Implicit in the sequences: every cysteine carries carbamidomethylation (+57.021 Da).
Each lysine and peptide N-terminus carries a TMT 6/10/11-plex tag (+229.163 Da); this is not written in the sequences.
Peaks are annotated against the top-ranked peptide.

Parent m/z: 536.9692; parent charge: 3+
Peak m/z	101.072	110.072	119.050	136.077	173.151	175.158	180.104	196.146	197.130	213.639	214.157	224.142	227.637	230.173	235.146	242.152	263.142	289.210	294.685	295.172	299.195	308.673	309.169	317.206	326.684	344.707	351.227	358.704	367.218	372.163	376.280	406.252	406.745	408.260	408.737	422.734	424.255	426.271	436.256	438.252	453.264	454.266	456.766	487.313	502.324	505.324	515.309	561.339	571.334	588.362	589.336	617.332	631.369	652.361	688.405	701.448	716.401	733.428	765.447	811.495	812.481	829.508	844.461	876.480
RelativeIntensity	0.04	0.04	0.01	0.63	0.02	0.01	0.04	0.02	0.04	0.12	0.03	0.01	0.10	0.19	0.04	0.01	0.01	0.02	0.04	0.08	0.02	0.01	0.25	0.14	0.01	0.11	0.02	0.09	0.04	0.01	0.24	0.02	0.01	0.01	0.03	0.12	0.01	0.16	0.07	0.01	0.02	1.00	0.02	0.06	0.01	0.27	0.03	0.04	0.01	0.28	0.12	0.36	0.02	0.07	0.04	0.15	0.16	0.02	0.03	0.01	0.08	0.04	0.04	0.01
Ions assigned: 101.072 imm Q; 110.072 imm H; 136.077 imm Y; 214.157 internal QL-CO; 227.637 b2++; 230.173 cleaved tag; 235.146 internal YV-CO; 242.152 internal QL; 263.142 internal YV; 289.210 a1; 294.685 y3-CH4SO++; 309.169 b3++; 317.206 b1; 326.684 y3++; 358.704 b4++; 376.280 y1; 422.734 b5++; 426.271 a2; 436.256 b2-H2O; 438.252 y5-H2O++; 454.266 b2; 487.313 y2-H2O; 505.324 y2; 588.362 y3-CH4SO; 589.336 a3; 617.332 b3; 652.361 y3; 688.405 a4; 701.448 y4-CH4SO; 716.401 b4; 765.447 y4; 829.508 y5-CH4SO; 844.461 b5; 876.480 y5-NH3
Match: SHYVQLM[+15.9949]EK
Confidence in the match: 99%
Monoisotopic mass: 1607.8747 Da; Precursor error: +6.9 ppm; Intensity explained: 84%; Taxon: Desulfitobacterium hafniense

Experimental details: Derived from Desulfitobacterium hafniense DCB-2. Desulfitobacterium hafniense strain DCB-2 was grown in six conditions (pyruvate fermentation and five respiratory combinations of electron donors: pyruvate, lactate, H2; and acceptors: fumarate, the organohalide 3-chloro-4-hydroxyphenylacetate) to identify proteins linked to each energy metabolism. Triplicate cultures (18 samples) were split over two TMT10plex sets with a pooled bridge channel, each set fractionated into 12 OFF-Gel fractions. Digestion enzyme: trypsin. Acquired on Orbitrap Fusion Lumos with HCD.